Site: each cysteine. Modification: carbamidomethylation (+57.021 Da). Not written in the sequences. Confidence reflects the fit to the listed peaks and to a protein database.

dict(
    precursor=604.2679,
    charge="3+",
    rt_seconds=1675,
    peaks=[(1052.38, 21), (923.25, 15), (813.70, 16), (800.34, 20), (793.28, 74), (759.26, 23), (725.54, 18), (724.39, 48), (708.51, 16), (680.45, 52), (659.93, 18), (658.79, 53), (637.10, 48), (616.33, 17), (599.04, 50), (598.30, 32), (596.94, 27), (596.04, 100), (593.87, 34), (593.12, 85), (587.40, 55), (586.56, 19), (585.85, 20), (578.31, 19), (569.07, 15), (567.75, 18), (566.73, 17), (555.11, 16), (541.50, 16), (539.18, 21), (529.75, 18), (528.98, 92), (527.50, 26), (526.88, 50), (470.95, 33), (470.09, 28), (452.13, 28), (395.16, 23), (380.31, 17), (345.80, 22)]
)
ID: KSEYESAGAEYGSGYGR
P(correct): 0.99
Alternatives: none
Theoretical neutral mass: 1809.7806 Da
Precursor error: +0.7 ppm
Cleavages seen: 7 of 16
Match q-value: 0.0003
Measured neutral mass: 1809.782 Da
Residues the ladder does not order: K1-S6, A7-A9, Y15-R17
Identified fragments: 596.04 (y6), 680.45 (b13^2+), 526.88 (b10^2+), 724.39 (b6), 637.10 (b12^2+ or b5), 598.30 (precursor-H2O^3+), 452.13 (y4), 596.94 (y6 isotope), 395.16 (y3), 759.26 (y7), 539.18 (y5), 1052.38 (b10), 725.54 (b6 isotope), 380.31 (y7^2+), 923.25 (b9)

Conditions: Enzyme used for proteolysis: trypsin. Tandem mass spectra were obtained by CID. Low-resolution MS/MS; allow 0.5 m/z on fragment masses.